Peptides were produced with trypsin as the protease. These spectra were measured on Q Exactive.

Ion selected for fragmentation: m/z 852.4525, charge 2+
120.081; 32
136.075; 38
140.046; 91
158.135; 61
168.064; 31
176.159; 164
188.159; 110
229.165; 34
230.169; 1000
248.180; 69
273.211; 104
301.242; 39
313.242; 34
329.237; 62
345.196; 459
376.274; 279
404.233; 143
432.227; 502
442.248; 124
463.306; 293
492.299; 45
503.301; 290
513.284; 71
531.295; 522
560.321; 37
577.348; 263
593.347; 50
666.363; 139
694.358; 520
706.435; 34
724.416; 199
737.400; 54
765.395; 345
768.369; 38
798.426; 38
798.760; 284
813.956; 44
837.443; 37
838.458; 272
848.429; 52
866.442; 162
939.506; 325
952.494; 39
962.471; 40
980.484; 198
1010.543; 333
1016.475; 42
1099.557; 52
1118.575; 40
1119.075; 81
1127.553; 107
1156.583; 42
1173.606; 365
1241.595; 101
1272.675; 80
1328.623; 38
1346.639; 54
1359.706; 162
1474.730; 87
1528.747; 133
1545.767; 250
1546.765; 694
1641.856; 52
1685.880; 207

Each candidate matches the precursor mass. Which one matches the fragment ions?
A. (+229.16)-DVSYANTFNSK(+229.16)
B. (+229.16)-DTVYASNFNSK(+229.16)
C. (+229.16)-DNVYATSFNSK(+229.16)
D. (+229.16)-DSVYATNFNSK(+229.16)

The answer is (+229.16)-DSVYATNFNSK(+229.16), option D.

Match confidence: 99%
Fragment ions:
whole tag 230.17
b3+ 531.30
b4+ 694.36
b2+ 432.23
b1+ 345.20
y8+ 1173.61
b5+ 765.40
y7+ 1010.54
y6+ 939.51
y2+ 463.31
a3+ 503.30
y1+ 376.27
y5+ 838.46
y3+ 577.35
y4+ 724.42
b7+ 980.48
y10+ 1359.71
b6+ 866.44
a2+ 404.23
a4+ 666.36
b8+ 1127.55
b9+ 1241.60
y9+ 1272.68
b3-H2O+ 513.28
a5+ 737.40
b6-H2O+ 848.43
a8+ 1099.56
y8-NH3+ 1156.58
b7-H2O+ 962.47
a7+ 952.49
Y immonium 136.08
b10+ 1328.62
y3-NH3+ 560.32
F immonium 120.08